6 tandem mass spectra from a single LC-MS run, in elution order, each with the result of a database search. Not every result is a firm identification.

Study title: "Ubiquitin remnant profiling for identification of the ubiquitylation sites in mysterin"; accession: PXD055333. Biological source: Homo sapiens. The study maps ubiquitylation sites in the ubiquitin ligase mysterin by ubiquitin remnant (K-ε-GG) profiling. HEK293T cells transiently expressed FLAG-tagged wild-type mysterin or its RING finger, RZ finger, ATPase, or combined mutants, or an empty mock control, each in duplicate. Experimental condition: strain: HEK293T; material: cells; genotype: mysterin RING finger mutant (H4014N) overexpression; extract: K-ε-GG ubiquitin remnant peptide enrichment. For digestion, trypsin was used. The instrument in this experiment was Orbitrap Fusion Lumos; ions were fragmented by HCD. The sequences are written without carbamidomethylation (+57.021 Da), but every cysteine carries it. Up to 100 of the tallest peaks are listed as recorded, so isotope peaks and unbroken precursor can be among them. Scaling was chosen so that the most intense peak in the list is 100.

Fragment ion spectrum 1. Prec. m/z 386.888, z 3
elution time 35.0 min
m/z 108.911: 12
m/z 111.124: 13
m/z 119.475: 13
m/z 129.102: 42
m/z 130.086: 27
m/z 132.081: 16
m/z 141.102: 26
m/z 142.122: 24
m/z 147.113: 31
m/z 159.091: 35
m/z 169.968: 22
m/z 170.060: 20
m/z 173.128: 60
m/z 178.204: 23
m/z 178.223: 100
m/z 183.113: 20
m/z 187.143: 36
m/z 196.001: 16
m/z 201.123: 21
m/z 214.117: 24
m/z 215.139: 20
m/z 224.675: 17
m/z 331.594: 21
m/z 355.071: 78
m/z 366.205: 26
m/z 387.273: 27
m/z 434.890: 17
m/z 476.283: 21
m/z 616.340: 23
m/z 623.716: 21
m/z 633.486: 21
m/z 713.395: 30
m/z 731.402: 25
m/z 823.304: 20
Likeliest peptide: LTVNPGTK[GG]SK [0.90]
Peaks accounted for: 129.10 [y1-H2O], 130.09 [y1-NH3], 147.11 [y1], 187.14 [a2], 215.14 [b2], 366.21 [y6(2+)], 476.28 [y3], 616.34 [y5-H2O], 713.40 [y6-H2O], 731.40 [y6]

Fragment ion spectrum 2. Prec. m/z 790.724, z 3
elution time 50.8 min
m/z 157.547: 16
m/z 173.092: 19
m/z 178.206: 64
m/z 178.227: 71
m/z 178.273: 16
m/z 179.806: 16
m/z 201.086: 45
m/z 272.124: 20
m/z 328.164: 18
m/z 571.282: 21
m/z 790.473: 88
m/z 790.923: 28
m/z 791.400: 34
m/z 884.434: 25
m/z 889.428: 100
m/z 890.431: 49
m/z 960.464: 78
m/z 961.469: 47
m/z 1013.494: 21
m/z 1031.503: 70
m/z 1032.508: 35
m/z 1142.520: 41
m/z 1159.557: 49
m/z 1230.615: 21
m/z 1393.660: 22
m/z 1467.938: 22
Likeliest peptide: AEAEK[GG]QLQQAQAAGAEQEVEK [0.90]
Peaks accounted for: 173.09 [a2], 201.09 [b2], 272.12 [b3], 328.16 [internal QQA], 571.28 [y11-H2O(2+)], 884.43 [b7], 889.43 [y8], 890.43 [y8 M+1], 960.46 [y9], 961.47 [y9 M+1], 1013.49 [y10-H2O], 1031.50 [y10], 1032.51 [y10 M+1], 1142.52 [y11-NH3], 1159.56 [y11], 1230.62 [y12], 1393.66 [b12-NH3]

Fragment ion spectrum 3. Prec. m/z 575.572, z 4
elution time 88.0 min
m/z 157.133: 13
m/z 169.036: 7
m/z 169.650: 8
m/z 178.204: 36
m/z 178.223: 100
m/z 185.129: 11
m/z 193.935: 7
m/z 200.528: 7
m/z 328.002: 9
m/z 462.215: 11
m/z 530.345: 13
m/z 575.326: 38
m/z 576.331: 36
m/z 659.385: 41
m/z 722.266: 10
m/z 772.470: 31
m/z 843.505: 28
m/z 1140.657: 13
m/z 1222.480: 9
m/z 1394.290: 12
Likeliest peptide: IADFQDVLKEPSIALEK[GG]LR [0.90]
Peaks accounted for: 157.13 [a2], 185.13 [b2], 530.35 [y3], 659.39 [y4], 772.47 [y5], 843.51 [y6]

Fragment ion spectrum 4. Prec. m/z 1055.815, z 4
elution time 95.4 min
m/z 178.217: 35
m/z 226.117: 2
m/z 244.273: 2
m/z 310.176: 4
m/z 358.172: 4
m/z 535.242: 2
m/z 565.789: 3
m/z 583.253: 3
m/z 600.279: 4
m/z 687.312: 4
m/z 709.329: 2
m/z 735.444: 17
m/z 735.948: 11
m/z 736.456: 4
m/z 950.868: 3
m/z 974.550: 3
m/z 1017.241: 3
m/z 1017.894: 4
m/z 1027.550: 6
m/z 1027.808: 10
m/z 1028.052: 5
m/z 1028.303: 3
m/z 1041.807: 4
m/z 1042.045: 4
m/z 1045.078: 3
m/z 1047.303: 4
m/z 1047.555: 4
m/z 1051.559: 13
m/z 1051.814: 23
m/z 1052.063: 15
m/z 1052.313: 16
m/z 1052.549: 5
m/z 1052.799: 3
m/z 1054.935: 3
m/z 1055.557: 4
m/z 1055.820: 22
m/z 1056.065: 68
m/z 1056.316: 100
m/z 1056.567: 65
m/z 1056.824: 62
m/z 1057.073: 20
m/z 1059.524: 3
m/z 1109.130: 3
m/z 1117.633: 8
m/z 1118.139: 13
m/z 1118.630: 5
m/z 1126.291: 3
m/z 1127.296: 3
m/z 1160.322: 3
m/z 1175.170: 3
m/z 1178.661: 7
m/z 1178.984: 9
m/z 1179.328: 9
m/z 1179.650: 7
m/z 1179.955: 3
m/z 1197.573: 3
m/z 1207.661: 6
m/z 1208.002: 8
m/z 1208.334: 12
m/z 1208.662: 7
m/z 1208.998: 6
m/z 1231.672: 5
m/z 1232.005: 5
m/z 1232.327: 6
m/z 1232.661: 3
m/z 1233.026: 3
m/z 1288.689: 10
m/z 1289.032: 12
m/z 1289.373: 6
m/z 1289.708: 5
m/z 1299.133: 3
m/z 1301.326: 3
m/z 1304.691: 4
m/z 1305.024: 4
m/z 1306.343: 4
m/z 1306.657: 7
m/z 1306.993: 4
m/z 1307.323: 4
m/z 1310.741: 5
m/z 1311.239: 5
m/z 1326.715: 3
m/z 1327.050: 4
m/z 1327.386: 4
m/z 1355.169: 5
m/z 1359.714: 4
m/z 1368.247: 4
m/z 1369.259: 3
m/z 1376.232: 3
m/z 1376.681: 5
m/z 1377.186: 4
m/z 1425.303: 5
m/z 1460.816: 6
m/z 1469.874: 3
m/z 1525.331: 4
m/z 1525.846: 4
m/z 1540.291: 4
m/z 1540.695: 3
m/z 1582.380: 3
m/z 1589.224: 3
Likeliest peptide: K[GG]DGNASGTTLLEALDCILPPTRPTDKPLRLPLQDVYK [0.90]
Peaks accounted for: 310.18 [y2], 358.17 [b2], 583.25 [b5-NH3], 600.28 [b5], 687.31 [b6], 735.44 [y12(2+)], 735.95 [y12(2+) M+1], 736.46 [y12(2+) M+2], 1051.56 [p-NH3(4+)], 1051.81 [p-NH3(4+) M+1], 1052.06 [p-NH3(4+) M+2], 1052.31 [p-NH3(4+) M+3], 1055.82 [p(4+)], 1056.07 [p(4+) M+1], 1056.32 [p(4+) M+2], 1056.57 [p(4+) M+3], 1059.52 [b10], 1109.13 [y19-NH3(2+)], 1117.63 [y19(2+)], 1118.14 [y19(2+) M+1], 1178.66 [y31(3+)], 1207.66 [y32(3+)], 1208.00 [y32(3+) M+1], 1208.33 [y32(3+) M+2], 1208.66 [y32(3+) M+3], 1310.74 [y22(2+)], 1311.24 [y22(2+) M+1], 1326.72 [y36(3+)], 1327.05 [y36(3+) M+1], 1327.39 [y36(3+) M+2], 1359.71 [y23-NH3(2+)], 1368.25 [y23(2+)], 1469.87 [y12]

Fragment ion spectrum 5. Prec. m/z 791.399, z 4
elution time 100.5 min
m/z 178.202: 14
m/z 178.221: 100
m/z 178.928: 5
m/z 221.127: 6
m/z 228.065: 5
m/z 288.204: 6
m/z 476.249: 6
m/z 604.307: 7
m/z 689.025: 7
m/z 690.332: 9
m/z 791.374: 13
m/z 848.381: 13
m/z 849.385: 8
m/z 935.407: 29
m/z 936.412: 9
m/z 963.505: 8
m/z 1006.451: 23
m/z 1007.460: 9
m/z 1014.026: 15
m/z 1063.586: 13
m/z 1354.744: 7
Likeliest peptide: VLELDNVK[GG]SEIIPMFSNLASDEQDSVR [0.60]
Peaks accounted for: 476.25 [y4], 604.31 [y5], 690.33 [internal PMFSNL], 848.38 [y7], 849.39 [y7 M+1], 935.41 [y8], 936.41 [y8 M+1], 1006.45 [y9], 1007.46 [y9 M+1], 1014.03 [b17-NH3(2+)], 1354.74 [b11]

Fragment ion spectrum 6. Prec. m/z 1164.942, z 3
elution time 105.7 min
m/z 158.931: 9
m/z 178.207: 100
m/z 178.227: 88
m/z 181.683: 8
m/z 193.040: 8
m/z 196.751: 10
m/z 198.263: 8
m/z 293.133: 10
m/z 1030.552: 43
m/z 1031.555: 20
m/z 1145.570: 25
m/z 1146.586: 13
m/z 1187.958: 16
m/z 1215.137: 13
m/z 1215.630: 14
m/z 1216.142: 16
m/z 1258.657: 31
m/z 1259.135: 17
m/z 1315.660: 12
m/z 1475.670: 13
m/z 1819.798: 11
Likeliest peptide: VVSQYSSLLSPMSVNAVMK[GG]VIDPATATSVDLR [0.60]
Peaks accounted for: 1030.55 [y10], 1031.56 [y10 M+1], 1145.57 [y11], 1215.14 [y22(2+)], 1215.63 [y22(2+) M+1], 1216.14 [y22(2+) M+2], 1258.66 [y12]